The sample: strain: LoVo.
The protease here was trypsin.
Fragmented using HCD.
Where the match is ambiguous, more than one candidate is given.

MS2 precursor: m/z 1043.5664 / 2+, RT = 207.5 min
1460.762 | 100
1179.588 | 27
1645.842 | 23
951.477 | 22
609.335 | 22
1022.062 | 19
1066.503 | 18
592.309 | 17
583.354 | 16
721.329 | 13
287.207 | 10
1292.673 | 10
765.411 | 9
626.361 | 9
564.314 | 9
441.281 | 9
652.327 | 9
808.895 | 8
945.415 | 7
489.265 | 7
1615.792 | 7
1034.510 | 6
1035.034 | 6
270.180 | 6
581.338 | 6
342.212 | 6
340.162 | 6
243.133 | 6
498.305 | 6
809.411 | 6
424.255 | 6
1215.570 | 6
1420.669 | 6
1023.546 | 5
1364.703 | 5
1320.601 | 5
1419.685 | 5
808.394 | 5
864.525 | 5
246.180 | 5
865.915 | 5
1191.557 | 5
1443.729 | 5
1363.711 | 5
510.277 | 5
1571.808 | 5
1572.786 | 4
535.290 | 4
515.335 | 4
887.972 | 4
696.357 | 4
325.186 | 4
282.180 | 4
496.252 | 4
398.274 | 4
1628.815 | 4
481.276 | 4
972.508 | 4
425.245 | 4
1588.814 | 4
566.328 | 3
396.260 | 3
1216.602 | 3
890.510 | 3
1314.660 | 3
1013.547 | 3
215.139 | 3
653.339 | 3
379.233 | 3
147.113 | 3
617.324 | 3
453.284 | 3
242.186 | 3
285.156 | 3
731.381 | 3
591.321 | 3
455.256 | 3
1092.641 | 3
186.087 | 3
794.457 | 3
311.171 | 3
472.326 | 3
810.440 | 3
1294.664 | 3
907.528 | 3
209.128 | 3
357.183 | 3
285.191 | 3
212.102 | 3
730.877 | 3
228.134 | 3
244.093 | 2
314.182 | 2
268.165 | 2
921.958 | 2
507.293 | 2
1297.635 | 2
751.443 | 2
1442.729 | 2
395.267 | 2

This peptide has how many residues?
Its length is 19 residues.

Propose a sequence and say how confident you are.
[+43.0058]-VGLKGQPAIIDGELYNEVK (90%); else VGLK[+43.0058]GQPAIIDGELYNEVK (5%)
Same sequence; the site is what is uncertain.

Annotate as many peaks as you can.
y1+ at 147.113 | y2+ at 246.180 | y4+ at 489.265 | y5+ at 652.327 | y6+ at 765.411 | y8+ at 951.477 | y9+ at 1066.503 | y10+ at 1179.588 | y11+ at 1292.673 | y12+ at 1363.711 | y13+ at 1460.762 | y13++ at 730.877 | y14+ at 1588.814 | y15+ at 1645.842 | b4+ at 441.281 | b5+ at 498.305 | b6+ at 626.361 | b8+ at 794.457 | b9+ at 907.528 | y13-H2O+ at 1442.729 | y13-NH3+ at 1443.729 | y14-NH3+ at 1571.808 | y15-NH3+ at 1628.815 | b4-NH3+ at 424.255 | b5-NH3+ at 481.276 | b6-NH3+ at 609.335 | b9-NH3+ at 890.510 | a3+ at 285.191 | precursor-NH3++ at 1035.034 | int(GQ) at 186.087 | int(EL-CO) at 215.139 | int(LK) at 242.186 | int(EL) at 243.133 | int(NE) at 244.093 | int(PAI) at 282.180 | int(KGQ) at 314.182 | int(PAII) at 395.267 | y13++ iso1 at 731.381 | y12+ iso1 at 1364.703

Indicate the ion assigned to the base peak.
The signal at m/z 1460.762 corresponds to y13+, namely the last 13 residues (PAIIDGELYNEVK), charge 1+.

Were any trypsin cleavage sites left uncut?
missed=1; after K4.

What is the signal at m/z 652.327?
The m/z 652.327 peak is y5+, meaning the last 5 residues (YNEVK), charge 1+.